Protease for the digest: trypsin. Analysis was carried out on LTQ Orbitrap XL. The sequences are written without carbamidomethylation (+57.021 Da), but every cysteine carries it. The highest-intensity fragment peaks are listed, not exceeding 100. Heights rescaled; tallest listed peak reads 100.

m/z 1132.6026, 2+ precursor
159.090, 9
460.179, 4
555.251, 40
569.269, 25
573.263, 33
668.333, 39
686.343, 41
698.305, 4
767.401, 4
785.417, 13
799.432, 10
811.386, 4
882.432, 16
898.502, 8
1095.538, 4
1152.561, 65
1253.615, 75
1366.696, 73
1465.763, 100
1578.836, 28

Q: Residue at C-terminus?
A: Lysine [K].

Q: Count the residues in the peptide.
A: Number of residues: 21.

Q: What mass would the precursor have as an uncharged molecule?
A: The calculation (m/z − 1.00728) × 2 returns 2263.191 Da.

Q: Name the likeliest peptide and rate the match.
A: ISWADLIVLTGNVALESMGFK
Estimated confidence: firm

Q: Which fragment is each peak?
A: immonium W (159.09), int. SWAD (460.18), b5-H2O (555.25), y5 (569.27), b5 (573.26), b6-H2O (668.33), b6 (686.34), y6 (698.31), b7 (799.43), y7 (811.39), y8 (882.43), b8 (898.50), y10 (1095.54), y11 (1152.56), y12 (1253.62), y13 (1366.70), y14 (1465.76), y15 (1578.84)

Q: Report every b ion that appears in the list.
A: b5, b6, b7 and b8.